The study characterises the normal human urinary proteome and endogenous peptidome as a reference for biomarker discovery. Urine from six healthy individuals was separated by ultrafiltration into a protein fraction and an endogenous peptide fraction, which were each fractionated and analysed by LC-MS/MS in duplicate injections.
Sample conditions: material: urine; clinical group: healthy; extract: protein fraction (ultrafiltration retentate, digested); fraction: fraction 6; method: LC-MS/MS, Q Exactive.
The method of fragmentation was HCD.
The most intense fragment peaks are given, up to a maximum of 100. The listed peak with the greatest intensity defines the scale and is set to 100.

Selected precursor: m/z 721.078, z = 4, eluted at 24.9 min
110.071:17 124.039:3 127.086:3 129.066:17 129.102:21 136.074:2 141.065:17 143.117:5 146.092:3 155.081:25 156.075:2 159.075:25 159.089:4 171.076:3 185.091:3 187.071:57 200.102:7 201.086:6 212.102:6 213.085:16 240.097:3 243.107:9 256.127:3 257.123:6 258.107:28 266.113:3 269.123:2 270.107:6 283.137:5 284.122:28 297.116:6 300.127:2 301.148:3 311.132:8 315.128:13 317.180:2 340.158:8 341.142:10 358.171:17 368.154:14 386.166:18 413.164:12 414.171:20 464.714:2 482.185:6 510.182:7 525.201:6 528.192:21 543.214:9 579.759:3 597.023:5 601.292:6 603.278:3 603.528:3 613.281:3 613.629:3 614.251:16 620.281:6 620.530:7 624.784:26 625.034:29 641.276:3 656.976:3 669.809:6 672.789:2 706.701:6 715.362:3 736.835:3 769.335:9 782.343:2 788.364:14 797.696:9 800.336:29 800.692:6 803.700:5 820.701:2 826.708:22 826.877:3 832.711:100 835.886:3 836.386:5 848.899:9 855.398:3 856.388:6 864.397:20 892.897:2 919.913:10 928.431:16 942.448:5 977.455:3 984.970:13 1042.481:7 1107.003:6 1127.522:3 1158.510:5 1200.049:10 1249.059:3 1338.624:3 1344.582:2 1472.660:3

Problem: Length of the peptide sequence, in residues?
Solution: Peptide length = 29 residues.

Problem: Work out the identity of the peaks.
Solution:
- imm(H), 110.071
- int. PG-28, 127.086
- int. AG, 129.066
- int. PG, 155.081
- a2, 159.075
- imm(W), 159.089
- b2, 187.071
- int. AGA, 200.102
- int. EA, 201.086
- b3-18, 240.097
- y2, 243.107
- int. GPT, 256.127
- b3, 258.107
- int. PGE-18, 266.113
- int. QGP, 283.137
- int. PGE, 284.122
- b4-18, 297.116
- y3, 300.127
- b4, 315.128
- a5, 358.171
- b5-18, 368.154
- b5, 386.166
- int. PGEE, 413.164
- y5, 414.171
- y9(2+), 464.714
- y6-18, 525.201
- int. PGEED, 528.192
- y6, 543.214
- y11(2+), 579.759
- y7, 614.251
- int. PGEEDI, 641.276
- y19(3+), 656.976
- y13(2+), 672.789
- y14(2+), 736.835
- y8, 800.336
- y16-18(2+), 826.877
- y24(3+), 832.711
- y16(2+), 835.886
- y16(2+) isotope, 836.386
- y17-18(2+), 855.398
- y25(3+), 856.388
- y17(2+), 864.397
- y18-17(2+), 919.913
- y9, 928.431
- y19(2+), 984.970
- y20(2+), 1042.481
- y21(2+), 1107.003
- y11, 1158.510
- y13, 1344.582
- y14, 1472.660

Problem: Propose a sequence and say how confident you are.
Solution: {"GEAGAPGEEDIQGPTKADTEKWAEGGGHS": "99%"}

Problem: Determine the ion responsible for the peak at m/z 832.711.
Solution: The ion at m/z 832.711 is y24(3+), corresponding to the last 24 residues (PGEEDIQGPTKADTEKWAEGGGHS), charge 3+.